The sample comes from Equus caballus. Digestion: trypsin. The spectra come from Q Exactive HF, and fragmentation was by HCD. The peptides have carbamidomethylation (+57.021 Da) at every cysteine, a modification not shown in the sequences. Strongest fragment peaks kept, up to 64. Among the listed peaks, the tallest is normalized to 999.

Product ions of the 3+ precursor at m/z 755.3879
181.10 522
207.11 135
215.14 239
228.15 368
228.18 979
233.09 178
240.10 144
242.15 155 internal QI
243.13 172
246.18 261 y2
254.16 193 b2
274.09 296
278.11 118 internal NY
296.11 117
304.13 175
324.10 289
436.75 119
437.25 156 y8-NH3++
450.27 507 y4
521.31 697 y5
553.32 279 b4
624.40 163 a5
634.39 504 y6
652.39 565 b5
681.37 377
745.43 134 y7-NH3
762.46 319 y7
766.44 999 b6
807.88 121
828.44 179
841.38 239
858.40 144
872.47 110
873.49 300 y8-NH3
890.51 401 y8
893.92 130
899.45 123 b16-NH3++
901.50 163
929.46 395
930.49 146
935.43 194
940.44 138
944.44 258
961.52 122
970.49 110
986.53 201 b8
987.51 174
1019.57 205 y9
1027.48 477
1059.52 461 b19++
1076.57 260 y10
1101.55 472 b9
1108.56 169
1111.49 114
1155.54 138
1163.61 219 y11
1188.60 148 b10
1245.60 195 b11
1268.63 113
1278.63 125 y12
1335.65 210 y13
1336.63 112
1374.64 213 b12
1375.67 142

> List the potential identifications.
- RPWLVNYGDSGEQQIAGFVK - almost certain, 99%